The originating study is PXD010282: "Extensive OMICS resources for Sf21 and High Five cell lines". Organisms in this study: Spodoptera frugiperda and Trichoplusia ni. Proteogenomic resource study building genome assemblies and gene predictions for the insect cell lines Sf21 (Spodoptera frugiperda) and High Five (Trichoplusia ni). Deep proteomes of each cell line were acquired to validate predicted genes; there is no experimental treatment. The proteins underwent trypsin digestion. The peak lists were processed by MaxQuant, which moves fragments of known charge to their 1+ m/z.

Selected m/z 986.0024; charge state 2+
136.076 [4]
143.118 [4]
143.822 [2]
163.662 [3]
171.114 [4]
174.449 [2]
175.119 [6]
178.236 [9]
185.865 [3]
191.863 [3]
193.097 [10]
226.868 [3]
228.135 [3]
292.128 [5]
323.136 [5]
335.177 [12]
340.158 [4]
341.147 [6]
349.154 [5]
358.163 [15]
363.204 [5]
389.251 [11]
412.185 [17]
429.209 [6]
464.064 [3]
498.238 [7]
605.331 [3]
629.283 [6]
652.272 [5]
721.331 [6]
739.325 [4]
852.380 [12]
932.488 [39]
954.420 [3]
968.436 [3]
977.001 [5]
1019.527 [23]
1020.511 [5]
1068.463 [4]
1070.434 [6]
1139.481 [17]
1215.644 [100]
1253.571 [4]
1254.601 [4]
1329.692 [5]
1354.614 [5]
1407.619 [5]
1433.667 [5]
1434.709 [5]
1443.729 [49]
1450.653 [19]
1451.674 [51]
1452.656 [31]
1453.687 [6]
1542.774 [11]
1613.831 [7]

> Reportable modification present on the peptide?
Modifications to report: none.

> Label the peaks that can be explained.
175.119 = y1 | 389.251 = y3 | 605.331 = y5 | 932.488 = y8 | 1019.527 = y9 | 1215.644 = y11 | 1329.692 = y12 | 1443.729 = y13 | 1613.831 = y15 | 429.209 = b4 | 340.158 = b3-H2O | 341.147 = b3-NH3 | 412.185 = b4-NH3 | 977.001 = prec-H2O++ | 143.118 = int(AV-CO) | 171.114 = int(AV)

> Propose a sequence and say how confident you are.
QTQAVNNPVSPMVTDTIR (confidence 0.99)

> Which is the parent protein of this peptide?
Microtubule-associated protein Jupiter isoform X1 (LOC113499691, A0A7E5W739, Trichoplusia ni), residues 106 to 123.

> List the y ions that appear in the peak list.
y1, y3, y5, y8, y9, y11, y12, y13 and y15.

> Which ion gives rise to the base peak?
That's y11 at m/z 1215.644, in other words the last 11 residues (PVSPMVTDTIR), charge 1+.